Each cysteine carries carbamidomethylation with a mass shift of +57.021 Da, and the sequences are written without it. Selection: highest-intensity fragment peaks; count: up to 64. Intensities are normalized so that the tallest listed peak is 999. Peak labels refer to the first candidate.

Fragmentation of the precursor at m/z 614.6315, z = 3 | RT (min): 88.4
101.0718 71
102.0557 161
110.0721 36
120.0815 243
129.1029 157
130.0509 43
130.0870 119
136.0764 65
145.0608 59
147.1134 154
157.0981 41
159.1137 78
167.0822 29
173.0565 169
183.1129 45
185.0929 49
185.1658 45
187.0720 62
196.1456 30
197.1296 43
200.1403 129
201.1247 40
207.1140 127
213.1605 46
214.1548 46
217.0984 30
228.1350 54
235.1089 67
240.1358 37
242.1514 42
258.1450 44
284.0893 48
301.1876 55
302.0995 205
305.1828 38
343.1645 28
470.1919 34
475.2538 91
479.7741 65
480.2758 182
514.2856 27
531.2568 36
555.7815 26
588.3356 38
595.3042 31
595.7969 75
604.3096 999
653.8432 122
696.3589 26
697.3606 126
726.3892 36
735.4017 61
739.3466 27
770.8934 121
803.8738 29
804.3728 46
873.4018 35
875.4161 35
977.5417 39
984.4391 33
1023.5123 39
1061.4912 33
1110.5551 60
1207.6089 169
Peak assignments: Q immonium 101.0718 | E immonium 102.0557 | F immonium 120.0815 | y1-H2O 129.1029 | y1-NH3 130.0870 | Y immonium 136.0764 | a2 145.0608 | y1 147.1134 | internal-PS-CO 157.0981 | internal-PS-H2O 167.0822 | b2 173.0565 | internal-PS 185.0929 | internal-GE 187.0720 | internal-VP 197.1296 | internal-FS-CO 207.1140 | internal-FS-H2O 217.0984 | internal-FS 235.1089 | y2-NH3 258.1450 | b3-H2O 284.0893 | b3 302.0995 | y9++ 555.7815 | y10-H2O++ 595.3042 | y10-NH3++ 595.7969 | y10++ 604.3096 | y11++ 653.8432 | y12++ 697.3606 | y13++ 770.8934 | y9 1110.5551 | y10 1207.6089
Peptide: DGEFSVPSSNVREYQK, very strong
PTMs: none
Elemental formula: C79H120N22O29
Share of listed intensity explained: 68%
Protein match: Paternally-expressed gene 3 protein (PEG3, Q9GZU2)
Organism: Homo sapiens
Precursor neutral mass: 1840.873 Da
Order not shown by the fragments: D1-G2, S8-Q15

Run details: Origin (species): Homo sapiens. Conditions of this sample: method: Q Exactive, LC-MS/MS. The proteins were cleaved with trypsin. Dissociation method: HCD.